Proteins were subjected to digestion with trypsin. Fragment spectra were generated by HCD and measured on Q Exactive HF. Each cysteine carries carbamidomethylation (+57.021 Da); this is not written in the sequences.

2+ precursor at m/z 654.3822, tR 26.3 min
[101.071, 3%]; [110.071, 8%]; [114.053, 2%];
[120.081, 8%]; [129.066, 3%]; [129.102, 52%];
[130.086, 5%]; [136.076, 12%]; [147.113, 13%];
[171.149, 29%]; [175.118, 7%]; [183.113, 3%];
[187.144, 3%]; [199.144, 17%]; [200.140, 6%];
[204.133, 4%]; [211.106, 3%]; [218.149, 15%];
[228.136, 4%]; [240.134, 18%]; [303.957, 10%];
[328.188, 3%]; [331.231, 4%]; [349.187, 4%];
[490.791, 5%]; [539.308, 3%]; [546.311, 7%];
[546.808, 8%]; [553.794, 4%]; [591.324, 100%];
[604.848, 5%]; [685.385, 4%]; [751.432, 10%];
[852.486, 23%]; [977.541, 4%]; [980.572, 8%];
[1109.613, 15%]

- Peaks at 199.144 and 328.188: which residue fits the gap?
  Observed difference: 129.044. Matching residue: glutamate (E). Residue mass: 129.043.

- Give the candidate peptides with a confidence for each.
  1. VVEKTTATFIAK | firm, 99%

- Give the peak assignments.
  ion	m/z
y1	147.11
y2	218.15
y3	331.23
y7	751.43
y8	852.49
y9	980.57
y9^2+	490.79
y10	1109.61
y11^2+	604.85
b2	199.14
b3	328.19
b9	977.54
y1-H2O	129.10
y1-NH3	130.09
y2-H2O	200.14
y10-H2O^2+	546.31
y10-NH3^2+	546.81
a2	171.15
imm F	120.08

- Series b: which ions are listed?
  b2, b3 and b9.

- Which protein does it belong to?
  Titin (Ttn, A2ASS6), residues 9353 to 9364.

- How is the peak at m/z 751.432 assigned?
  The ion at m/z 751.432 is y7, corresponding to the last 7 residues (TATFIAK), charge 1+.